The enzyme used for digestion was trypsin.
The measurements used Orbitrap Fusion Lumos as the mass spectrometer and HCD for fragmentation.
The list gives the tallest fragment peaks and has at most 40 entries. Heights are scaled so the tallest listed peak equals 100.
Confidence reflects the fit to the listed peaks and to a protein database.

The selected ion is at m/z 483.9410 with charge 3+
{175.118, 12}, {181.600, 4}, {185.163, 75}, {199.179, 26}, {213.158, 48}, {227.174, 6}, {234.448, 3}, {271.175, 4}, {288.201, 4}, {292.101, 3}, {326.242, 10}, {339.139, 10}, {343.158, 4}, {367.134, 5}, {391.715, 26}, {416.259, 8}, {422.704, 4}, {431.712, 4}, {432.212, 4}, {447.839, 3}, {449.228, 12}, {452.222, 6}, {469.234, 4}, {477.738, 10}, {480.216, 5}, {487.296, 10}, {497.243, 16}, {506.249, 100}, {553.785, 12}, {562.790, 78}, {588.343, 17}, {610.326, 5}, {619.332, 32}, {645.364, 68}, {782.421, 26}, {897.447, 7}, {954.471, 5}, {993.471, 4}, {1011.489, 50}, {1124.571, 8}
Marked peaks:
175.12	y1+ +R
288.20	y2+ +I
416.26	y4+ +GA
487.30	y5+ +A
588.34	y6+ +T
645.36	y7+ +G
782.42	y8+ +H
391.72	y8++
897.45	y9+ +D
449.23	y9++
954.47	y10+ +G
477.74	y10++
1011.49	y11+ +G
506.25	y11++
1124.57	y12+ +I
562.79	y12++
619.33	y13++ +I
213.16	b2+ +LV
326.24	b3+ +I
271.18	y2-NH3+
993.47	y11-H2O+
497.24	y11-H2O++
553.79	y12-H2O++
610.33	y13-H2O++
185.16	a2+
199.18	int II-CO
227.17	int II
343.16	int IGGD
367.13	int GGDH
Call: LVIIGGDHGTAGAIR
Reliability: high
PTMs: none; Formula: C63H108N20O19; Calculated mass: 1448.8100 Da; Matched intensity: 93%; Backbone bonds with an ion: 12 of 14; Neutral mass: 1448.801 Da